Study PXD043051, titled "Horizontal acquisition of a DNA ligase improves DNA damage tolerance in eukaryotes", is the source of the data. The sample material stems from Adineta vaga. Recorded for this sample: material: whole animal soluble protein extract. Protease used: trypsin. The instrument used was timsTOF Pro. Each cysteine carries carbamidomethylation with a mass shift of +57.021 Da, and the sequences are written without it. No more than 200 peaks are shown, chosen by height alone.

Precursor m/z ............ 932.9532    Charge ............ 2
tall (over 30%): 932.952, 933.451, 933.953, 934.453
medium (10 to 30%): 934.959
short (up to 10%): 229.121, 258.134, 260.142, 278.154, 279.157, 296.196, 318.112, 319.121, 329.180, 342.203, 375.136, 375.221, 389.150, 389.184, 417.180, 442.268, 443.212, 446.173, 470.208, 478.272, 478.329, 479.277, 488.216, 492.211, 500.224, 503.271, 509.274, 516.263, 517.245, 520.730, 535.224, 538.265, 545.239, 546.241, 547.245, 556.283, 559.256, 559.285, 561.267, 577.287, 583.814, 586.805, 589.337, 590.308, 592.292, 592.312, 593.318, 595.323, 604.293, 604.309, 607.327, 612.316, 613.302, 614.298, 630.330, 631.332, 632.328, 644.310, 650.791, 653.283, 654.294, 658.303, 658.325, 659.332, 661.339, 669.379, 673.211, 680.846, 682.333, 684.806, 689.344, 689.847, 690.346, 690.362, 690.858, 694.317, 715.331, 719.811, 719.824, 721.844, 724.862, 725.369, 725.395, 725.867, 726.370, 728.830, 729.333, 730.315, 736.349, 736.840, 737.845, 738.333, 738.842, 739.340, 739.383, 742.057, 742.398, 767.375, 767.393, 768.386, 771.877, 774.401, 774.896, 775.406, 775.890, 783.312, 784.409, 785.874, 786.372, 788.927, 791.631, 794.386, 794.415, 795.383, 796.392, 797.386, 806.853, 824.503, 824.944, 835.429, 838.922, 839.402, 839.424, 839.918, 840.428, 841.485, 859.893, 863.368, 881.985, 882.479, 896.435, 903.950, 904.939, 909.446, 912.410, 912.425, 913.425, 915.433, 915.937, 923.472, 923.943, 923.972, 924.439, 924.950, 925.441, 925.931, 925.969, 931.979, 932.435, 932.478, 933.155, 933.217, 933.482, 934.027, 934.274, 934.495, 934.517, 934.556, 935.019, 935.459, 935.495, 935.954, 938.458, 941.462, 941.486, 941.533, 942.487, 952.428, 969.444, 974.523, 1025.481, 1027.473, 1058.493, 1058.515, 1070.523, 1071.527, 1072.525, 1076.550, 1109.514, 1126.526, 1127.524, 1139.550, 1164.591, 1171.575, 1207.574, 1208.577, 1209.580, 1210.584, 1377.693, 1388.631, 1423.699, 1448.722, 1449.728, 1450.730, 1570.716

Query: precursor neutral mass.
1863.892 Da [(m/z − 1.00728) × 2].

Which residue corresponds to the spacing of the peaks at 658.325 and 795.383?
gap=137.058; residue=histidine (H); residue mass=137.059

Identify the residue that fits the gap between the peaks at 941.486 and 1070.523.
gap=129.037; residue=glutamate (E); residue mass=129.043

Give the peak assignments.
278.154 -> y2 +MK; 478.272 -> y4 +SI; 592.312 -> y5 +N; 739.383 -> y6 +F; 840.428 -> y7 +T; 941.486 -> y8 +T; 1070.523 -> y9 +E; 1207.574 -> y10 +H; 604.293 -> y10++; 1377.693 -> y12 +GI; 689.344 -> y12++; 1448.722 -> y13 +A; 724.862 -> y13++; 774.401 -> y14++ +V; 838.922 -> y15++ +E; 318.112 -> b3 +GME; 417.180 -> b4 +V; 488.216 -> b5 +A; 545.239 -> b6 +G; 658.325 -> b7 +I; 795.383 -> b8 +H; 924.439 -> b9 +E; 1025.481 -> b10 +T; 1126.526 -> b11 +T; 694.317 -> b13++ +FN; 737.845 -> b14++ +S; 794.386 -> b15++ +I; 859.893 -> b16++ +M; 260.142 -> y2-H2O; 923.472 -> y8-H2O; 470.208 -> b5-H2O; 389.184 -> b8-H2O++; 728.830 -> b14-H2O++; 1570.716 -> b15-NH3; 785.874 -> b15-NH3++; 517.245 -> a6; 630.330 -> a7; 767.393 -> a8; 896.435 -> a9; 923.943 -> parent-H2O++; 932.952 -> parent++; 229.121 -> int(EV); 279.157 -> y2 isotope; 479.277 -> y4 isotope; 546.241 -> b6 isotope; 547.245 -> b6 2nd isotope; 593.318 -> y5 isotope; 631.332 -> a7 isotope; 659.332 -> b7 isotope; 689.847 -> y12++ isotope; 690.346 -> y12++ 2nd isotope; 725.369 -> y13++ isotope; 725.867 -> y13++ 2nd isotope; 726.370 -> y13++ 3rd isotope; 729.333 -> b14-H2O++ isotope; 774.896 -> y14++ isotope; 786.372 -> b15-NH3++ isotope; 796.392 -> b8 isotope; 839.424 -> y15++ isotope; 839.918 -> y15++ 2nd isotope; 925.441 -> b9 isotope; 933.451 -> parent++ isotope; 933.953 -> parent++ 2nd isotope; 934.453 -> parent++ 3rd isotope; 942.487 -> y8 isotope; 1071.527 -> y9 isotope; 1072.525 -> y9 2nd isotope; 1127.524 -> b11 isotope; 1208.577 -> y10 isotope; 1209.580 -> y10 2nd isotope; 1210.584 -> y10 3rd isotope; 1449.728 -> y13 isotope; 1450.730 -> y13 2nd isotope

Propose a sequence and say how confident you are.
GMEVAGIHETTFNSIMK
Assignment confidence: high